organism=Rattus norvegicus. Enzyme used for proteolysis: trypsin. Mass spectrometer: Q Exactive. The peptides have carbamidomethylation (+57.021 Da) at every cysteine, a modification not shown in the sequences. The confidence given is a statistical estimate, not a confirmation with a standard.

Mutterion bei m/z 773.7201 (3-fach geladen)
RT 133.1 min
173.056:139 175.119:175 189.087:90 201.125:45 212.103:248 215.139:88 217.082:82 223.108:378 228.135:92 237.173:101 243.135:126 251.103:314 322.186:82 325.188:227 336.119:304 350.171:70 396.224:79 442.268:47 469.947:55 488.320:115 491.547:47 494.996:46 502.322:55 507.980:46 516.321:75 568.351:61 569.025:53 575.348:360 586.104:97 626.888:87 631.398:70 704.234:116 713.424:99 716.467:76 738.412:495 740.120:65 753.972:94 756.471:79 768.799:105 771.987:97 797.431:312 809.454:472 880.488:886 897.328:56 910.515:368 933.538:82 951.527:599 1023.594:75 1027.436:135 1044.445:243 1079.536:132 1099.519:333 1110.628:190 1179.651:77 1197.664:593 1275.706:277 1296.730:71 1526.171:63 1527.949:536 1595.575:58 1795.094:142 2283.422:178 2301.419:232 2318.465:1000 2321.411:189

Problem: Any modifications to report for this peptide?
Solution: The answer is no.

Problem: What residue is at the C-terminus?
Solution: Residue: arginine (R).

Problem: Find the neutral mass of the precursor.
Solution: 2318.138 Da, the result of (m/z minus 1.00728) times 3.

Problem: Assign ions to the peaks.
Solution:
175.119  y1
488.320  y4
575.348  y5
738.412  y6
809.454  y7
880.488  y8
951.527  y9
1275.706  y12
217.082  b2
704.234  b6
1044.445  b9
396.224  y7-H2O++
189.087  a2
325.188  int NLP

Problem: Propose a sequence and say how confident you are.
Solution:
1. SEEDNELNLPNLAAAYSSILR [99%]

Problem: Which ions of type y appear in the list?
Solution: y1, y4, y5, y6, y7, y8, y9 and y12.

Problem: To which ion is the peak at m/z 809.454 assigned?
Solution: m/z 809.454 is due to y7, that is, the last 7 residues (AYSSILR), charge 1+.

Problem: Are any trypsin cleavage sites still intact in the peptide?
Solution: Count: 0.

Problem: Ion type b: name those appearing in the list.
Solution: b2, b6 and b9.